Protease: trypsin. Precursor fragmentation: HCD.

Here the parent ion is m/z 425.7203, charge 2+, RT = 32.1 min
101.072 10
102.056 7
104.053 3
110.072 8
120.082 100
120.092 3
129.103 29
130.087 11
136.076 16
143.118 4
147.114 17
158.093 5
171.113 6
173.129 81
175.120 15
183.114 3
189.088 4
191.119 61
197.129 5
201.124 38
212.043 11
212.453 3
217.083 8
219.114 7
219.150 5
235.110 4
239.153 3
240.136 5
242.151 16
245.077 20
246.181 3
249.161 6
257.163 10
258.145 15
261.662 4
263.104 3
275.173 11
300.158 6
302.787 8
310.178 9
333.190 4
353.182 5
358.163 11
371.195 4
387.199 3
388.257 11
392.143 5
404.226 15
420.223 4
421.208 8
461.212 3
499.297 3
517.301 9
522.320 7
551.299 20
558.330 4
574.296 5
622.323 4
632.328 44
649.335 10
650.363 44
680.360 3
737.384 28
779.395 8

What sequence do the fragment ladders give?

A precursor at m/z 425.7203 with charge 2+ means a neutral mass of 849.426 Da.

Stepping through the y ions from the C-terminus, beginning from water plus a proton (19.018):
y1 147.114: +128.096 = K
y2 275.173: +128.059 = Q
y3 388.257: +113.084 = L/I
y4 517.301: +129.044 = E
y5 632.328: +115.027 = D
y6 779.395: +147.067 = F
Taking the last y ion from MH+ leaves 71.04 = A

The matched peptide reads AFDELQK and has a calculated mass of 849.423 Da. The steps do not tell L from I, so the letters chosen there are not shown by the ladders.

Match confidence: firm
Peaks accounted for:
imm(Q) 101.07
imm(E) 102.06
imm(F) 120.08
y1-H2O 129.10
y1-NH3 130.09
y1 147.11
a2 191.12
b2 219.11
y2-H2O 257.16
y2-NH3 258.15
y2 275.17
int ELQ-H2O 353.18
int DEL 358.16
int ELQ 371.20
y3 388.26
y4 517.30
y5 632.33
y6 779.40
Further peaks fit a co-eluting peptide: TVVFAGTR, 2+, precursor 425.74. Ions: y1 175.12, b2 201.12, y3 333.19, y4 404.23, y5 551.30, y6 650.36